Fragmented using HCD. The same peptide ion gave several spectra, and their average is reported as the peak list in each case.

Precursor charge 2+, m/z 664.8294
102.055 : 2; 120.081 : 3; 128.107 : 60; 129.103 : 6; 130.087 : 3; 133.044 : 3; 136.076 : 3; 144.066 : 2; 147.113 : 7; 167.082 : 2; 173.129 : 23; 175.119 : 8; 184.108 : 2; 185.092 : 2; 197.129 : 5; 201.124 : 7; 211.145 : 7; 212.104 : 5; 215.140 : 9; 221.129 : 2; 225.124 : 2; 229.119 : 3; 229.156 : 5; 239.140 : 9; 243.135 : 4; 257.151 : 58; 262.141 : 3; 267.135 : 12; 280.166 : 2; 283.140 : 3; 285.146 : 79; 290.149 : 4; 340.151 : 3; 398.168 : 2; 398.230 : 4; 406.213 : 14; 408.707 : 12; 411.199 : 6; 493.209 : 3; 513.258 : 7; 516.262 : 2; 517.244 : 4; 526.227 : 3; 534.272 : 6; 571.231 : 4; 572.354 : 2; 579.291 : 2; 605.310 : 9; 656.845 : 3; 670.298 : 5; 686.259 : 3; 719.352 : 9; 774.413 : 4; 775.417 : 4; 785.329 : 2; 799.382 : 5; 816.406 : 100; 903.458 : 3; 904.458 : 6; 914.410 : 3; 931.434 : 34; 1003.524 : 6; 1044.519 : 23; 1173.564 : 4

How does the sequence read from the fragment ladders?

Precursor neutral mass is 1327.644 Da (m/z 664.8294, charge state 2+).

y ladder (C-terminus first), start = water + proton (19.018):
y1 147.113: +128.095 = K
y3 406.213: +259.100 = possibly C + R, or M + Q
y4 534.272: +128.059 = Q
y5 605.310: +71.038 = A
y6 719.352: +114.042 = N
y7 816.406: +97.054 = P
y8 931.434: +115.028 = D
y9 1044.519: +113.085 = L/I
y10 1173.564: +129.045 = E
Between the last y ion and the whole peptide (MH+): 155.09 = L/I with the terminal +42.01

We read the b series from the N-terminus, starting from a proton (1.007):
b2 285.146: +284.139 = possibly F + H
b3 398.230: +113.084 = L/I
b4 513.258: +115.028 = D

From these steps alone: [Acetyl]-LELDPNAQ[259.100 Da]K. L = Leu or Ile.

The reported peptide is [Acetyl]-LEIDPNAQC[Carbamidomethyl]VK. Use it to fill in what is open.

259.100 Da is C[Carbamidomethyl]V, whose residues add up to 259.099.
Peptide mass: 1327.644 Da (calculated).

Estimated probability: 99%
Ion assignments:
m/z 816.406: y7
m/z 285.146: b2
m/z 128.107: a1
m/z 257.151: a2
m/z 931.434: y8
m/z 1044.519: y9
m/z 406.213: y3
m/z 267.135: b2-18
m/z 408.707: y7^2+
m/z 605.310: y5
m/z 215.140: int EI-28
m/z 719.352: y6
m/z 201.124: int ID-28
m/z 513.258: b4
m/z 147.113: y1
m/z 129.103: y1-18
m/z 534.272: y4
m/z 411.199: int PNAQ
m/z 670.298: int PNAQC[Carbamidomethyl]V
m/z 799.382: y7-17
m/z 212.104: int PN
m/z 229.156: y2-17
m/z 243.135: int EI
m/z 1173.564: y10
m/z 571.231: int PNAQC[Carbamidomethyl]
m/z 398.230: b3
m/z 517.244: y4-17
m/z 130.087: y1-17
m/z 914.410: y8-17
m/z 133.044: imm C(cam)
m/z 283.140: int PNA
m/z 229.119: int ID
m/z 225.124: int EI-18
m/z 398.168: int DPNA
m/z 102.055: imm E
m/z 516.262: y4-18
m/z 184.108: int PN-28